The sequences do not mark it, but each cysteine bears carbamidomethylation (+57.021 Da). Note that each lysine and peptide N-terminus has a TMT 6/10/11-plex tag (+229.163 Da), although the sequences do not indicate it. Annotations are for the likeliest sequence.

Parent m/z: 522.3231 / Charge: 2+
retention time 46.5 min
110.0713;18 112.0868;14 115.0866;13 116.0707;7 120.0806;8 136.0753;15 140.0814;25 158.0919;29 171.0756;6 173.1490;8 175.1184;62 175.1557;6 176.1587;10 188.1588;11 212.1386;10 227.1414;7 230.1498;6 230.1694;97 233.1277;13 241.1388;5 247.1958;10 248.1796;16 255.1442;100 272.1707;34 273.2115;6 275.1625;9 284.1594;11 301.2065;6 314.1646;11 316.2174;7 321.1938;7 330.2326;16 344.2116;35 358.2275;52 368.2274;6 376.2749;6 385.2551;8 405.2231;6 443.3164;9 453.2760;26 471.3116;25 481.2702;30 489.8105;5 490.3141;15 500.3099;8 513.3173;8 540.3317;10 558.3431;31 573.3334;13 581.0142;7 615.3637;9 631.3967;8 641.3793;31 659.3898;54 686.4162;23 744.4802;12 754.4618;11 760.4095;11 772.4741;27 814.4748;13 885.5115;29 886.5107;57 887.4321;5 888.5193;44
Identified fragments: 112.0868 immonium R-NH3, 158.0919 y1-NH3, 175.1184 y1, 230.1694 tag ion, 255.1442 y2-NH3, 272.1707 y2, 330.2326 a1, 358.2275 b1, 368.2274 y3-NH3, 385.2551 y3, 443.3164 a2, 471.3116 b2, 513.3173 p-H2O++, 540.3317 b3-H2O, 558.3431 b3, 573.3334 y5, 631.3967 a4, 641.3793 b4-H2O, 659.3898 b4, 686.4162 y6, 744.4802 a5, 754.4618 b5-H2O, 772.4741 b5
ID: QLSTLPR
Reliability: 0.99
Molecular formula: C43[13C]4H83N12[15N]O13; Calculated mass: 1042.6338 Da; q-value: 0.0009; Neutral mass: 1042.632 Da; Stretches of unproven order: none

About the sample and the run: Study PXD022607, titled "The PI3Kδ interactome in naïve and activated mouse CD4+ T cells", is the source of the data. Taxonomy: Mus musculus. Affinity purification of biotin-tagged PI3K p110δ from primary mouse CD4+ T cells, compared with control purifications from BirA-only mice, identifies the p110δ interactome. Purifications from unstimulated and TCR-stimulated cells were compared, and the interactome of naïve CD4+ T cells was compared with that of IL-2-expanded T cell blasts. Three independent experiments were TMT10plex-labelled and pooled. Sample conditions: material: CD4+ T cell blasts; extract: streptavidin affinity purification; mixed: p110δ-AviTag vs control pull-down, unstimulated vs TCR-stimulated. For digestion, trypsin was used. The instrument in this experiment was Q Exactive Plus; ions were fragmented by HCD.